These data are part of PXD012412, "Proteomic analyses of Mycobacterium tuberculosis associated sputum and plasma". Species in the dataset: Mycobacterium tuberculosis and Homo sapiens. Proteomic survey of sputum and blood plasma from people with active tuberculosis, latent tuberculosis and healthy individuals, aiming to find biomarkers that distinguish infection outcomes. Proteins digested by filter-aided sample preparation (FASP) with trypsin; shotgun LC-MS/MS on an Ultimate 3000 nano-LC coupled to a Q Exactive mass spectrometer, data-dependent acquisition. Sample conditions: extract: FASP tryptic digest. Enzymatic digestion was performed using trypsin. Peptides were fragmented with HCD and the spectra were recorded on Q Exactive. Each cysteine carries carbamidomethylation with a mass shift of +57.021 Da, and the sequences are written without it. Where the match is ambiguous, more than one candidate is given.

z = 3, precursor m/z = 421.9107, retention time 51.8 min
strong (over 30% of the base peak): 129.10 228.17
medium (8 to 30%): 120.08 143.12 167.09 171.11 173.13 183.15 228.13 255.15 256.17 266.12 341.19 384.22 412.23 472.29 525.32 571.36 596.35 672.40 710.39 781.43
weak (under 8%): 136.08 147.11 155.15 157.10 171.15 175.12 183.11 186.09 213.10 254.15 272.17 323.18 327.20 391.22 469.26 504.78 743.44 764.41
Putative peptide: [+42.0106]-KRDPPAPVSVR [weak, 45%]; PKTPQRVNAPR [very weak, 5%]
The fragments do not clearly separate these candidates.
Neutral mass: 1262.710 Da
Explained peaks for the first candidate: a1 = 143.12, b1 = 171.11, y1 = 175.12, y9 2+ = 469.26
Probably mixed in: VATVSLPR (2+, m/z 421.76): y2 = 272.17, y4 = 472.29, y5 = 571.36, y6 = 672.40, y7 = 743.44